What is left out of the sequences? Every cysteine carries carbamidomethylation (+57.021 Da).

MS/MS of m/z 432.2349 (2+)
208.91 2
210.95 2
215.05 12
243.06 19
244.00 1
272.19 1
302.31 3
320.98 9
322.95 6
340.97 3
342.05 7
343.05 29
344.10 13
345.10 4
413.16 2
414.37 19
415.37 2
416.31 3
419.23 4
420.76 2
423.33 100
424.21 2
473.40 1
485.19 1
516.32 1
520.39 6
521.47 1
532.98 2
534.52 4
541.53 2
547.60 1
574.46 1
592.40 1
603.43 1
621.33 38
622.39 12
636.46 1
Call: LETTFPR (confidence 95%)
PTMs: none; Elemental formula: C39H62N10O12; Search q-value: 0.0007; Precursor neutral mass: 862.455 Da; Order not shown by the fragments: L1-E2, F5-R7
Peak assignments: a_2 (215.05) | b_2 (243.06) | y_3 (419.23) | precursor-H2O^2 (423.33) | y_4 (520.39) | y_4 iso1 (521.47) | y_5 (621.33) | y_5 iso1 (622.39)

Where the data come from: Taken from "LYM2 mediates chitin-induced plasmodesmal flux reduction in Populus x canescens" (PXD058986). The sample under study is from Populus tremula x Populus alba. Leaf extract chitin magnetic-bead pull-down, SDS-PAGE, excised gel region in-gel trypsin digest, C18 stage tip; nanoLC on Acclaim PepMap RSLC, Orbitrap Velos Pro, data-dependent top15 CID in ion trap (MaxQuant peak lists). Sample conditions: strain: INRA 717-1B4; material: leaf; extract: chitin bead affinity pull-down, SDS-PAGE gel slice in-gel tryptic digest. Proteins were digested with trypsin. The mass spectrometer used for acquisition was LTQ Orbitrap Velos. Fragments were measured at unit resolution, so match them within 0.5 m/z.